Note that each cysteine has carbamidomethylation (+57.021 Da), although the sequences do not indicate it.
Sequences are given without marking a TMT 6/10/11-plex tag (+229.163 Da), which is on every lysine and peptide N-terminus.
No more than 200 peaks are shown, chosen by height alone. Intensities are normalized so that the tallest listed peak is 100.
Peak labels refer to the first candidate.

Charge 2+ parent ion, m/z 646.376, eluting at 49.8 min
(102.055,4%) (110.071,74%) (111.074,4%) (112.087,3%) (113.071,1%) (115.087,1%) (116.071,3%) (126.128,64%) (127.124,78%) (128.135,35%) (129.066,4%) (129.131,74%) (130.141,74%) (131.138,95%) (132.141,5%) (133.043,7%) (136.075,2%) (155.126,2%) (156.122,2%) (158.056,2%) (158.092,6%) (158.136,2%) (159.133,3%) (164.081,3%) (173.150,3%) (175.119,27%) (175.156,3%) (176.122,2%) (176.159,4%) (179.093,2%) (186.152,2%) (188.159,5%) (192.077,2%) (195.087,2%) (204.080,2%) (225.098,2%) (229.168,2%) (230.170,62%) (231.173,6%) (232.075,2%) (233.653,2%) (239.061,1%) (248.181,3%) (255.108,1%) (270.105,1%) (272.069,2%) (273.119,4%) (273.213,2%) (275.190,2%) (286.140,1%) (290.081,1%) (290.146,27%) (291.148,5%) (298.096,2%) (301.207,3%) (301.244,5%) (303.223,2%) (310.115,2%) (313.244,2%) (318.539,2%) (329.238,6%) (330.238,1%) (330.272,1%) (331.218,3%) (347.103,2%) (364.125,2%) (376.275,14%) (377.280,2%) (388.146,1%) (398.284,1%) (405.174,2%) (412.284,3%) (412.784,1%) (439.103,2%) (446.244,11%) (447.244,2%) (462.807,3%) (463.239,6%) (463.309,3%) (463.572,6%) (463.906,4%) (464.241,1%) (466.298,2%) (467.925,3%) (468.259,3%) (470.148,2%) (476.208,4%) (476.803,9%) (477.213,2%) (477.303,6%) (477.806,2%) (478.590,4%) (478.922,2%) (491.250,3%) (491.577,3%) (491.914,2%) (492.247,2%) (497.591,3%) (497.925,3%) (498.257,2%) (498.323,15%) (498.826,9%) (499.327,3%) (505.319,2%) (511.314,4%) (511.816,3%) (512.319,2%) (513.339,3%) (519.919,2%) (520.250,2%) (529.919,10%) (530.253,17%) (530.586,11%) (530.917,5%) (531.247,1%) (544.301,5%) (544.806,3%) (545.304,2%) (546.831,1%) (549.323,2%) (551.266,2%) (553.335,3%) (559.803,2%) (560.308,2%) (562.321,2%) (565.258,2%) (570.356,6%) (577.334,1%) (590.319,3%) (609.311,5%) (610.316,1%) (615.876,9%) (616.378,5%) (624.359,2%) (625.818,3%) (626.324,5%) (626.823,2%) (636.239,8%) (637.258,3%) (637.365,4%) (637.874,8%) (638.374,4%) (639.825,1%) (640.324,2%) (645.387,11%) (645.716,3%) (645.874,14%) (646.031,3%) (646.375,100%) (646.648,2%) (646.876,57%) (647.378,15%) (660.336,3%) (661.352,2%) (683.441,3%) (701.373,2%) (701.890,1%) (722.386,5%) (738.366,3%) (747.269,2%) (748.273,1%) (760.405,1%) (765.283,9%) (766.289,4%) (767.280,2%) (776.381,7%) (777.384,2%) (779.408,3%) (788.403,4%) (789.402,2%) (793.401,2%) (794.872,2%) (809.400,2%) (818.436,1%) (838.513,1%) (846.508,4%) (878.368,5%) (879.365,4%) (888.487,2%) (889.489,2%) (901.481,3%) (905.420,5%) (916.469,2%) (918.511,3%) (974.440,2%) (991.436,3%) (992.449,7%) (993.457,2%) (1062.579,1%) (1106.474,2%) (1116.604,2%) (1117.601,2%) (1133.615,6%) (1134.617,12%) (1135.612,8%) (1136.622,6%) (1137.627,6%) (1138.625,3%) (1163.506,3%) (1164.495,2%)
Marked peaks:
376.275  y1
513.339  y2
570.356  y3
683.441  y4
846.508  y5
331.218  b1
446.244  b2
609.311  b3
722.386  b4
779.408  b5
916.469  b6
553.335  y3-NH3
303.223  a1
637.365  precursor-H2O++
637.874  precursor-NH3++
646.375  precursor++
110.071  imm. H
136.075  imm. Y
230.170  tag ion
126.128  reporter ion
127.124  reporter ion
128.135  reporter ion
129.131  reporter ion
130.141  reporter ion
131.138  reporter ion
111.074  imm. H isotope
132.141  reporter ion isotope
231.173  tag ion isotope
377.280  y1 isotope
447.244  b2 isotope
610.316  b3 isotope
638.374  precursor-NH3++ isotope
646.876  precursor++ isotope
647.378  precursor++ 2nd isotope
Rank 1: TDYIGHK [secure]
Modified residues: only the fixed ones
Molecular formula: C53[13C]8H96N12[15N]2O16
Calculated monoisotopic mass: 1290.7338 Da
Share of listed intensity explained: 58%
Protein match: Thrombospondin-1 (THBS1, Q28178)
Position in protein: 256-262
Precursor neutral mass: 1290.737 Da
Residues the ladder does not order: none

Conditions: The sample was sourced from Bos taurus. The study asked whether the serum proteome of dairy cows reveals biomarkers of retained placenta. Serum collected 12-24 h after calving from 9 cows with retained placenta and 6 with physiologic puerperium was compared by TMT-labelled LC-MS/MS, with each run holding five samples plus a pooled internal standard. Recorded for this sample: material: serum; time: 12-24 h after calving; mixed groups: retained placenta and physiologic puerperium samples plus pooled internal standard. The peptides come from proteins digested with trypsin. Acquisition was done on Q Exactive.